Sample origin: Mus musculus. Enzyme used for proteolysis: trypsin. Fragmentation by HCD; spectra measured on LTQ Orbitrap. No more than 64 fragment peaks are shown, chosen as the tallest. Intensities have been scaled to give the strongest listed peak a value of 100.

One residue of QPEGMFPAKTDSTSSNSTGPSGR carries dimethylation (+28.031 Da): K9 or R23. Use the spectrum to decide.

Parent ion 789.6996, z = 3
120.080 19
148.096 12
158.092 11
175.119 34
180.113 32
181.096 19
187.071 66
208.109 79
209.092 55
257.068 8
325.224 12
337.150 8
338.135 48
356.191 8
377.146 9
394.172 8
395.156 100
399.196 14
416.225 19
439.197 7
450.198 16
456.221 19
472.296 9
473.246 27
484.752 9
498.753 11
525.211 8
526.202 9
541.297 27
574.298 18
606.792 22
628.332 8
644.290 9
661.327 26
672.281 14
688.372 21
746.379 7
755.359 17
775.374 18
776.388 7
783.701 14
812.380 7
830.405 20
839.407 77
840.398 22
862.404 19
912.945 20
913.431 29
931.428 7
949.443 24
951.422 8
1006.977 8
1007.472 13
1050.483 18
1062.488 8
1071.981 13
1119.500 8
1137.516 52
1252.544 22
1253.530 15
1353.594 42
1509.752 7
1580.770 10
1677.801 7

y1 at 175.119, y12 at 1137.516 and y14 at 1353.594 can be matched with the modification on K9, but not with it on R23. Localized to K9: QPEGMFPAK[+28.0313]TDSTSSNSTGPSGR.

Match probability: 90%
Ion assignments:
120.080 → immonium F
158.092 → y1-NH3
175.119 → y1
187.071 → int. EG
208.109 → b2-H2O
209.092 → b2-NH3
325.224 → int. PAK[+28.0313]
337.150 → b3-H2O
338.135 → b3-NH3
394.172 → b4-H2O
395.156 → b4-NH3
399.196 → y4-NH3
416.225 → y4
456.221 → y5-NH3
472.296 → int. FPAK[+28.0313]
473.246 → y5
498.753 → b9-H2O 2+
525.211 → b5-H2O
526.202 → b5-NH3
541.297 → int. PAK[+28.0313]TD
574.298 → y6
606.792 → b11-H2O 2+
628.332 → int. PAK[+28.0313]TDS
644.290 → y7-NH3
661.327 → y7
672.281 → b6-H2O
755.359 → y15 2+
775.374 → y8
783.701 → parent-H2O 3+
830.405 → y17-H2O 2+
839.407 → y17 2+
862.404 → y9
912.945 → y18 2+
931.428 → y10-H2O
949.443 → y10
1006.977 → y20 2+
1007.472 → y20 2+ M+1
1050.483 → y11
1062.488 → y21-H2O 2+
1119.500 → y12-H2O
1137.516 → y12
1252.544 → y13
1353.594 → y14
1580.770 → y16
1677.801 → y17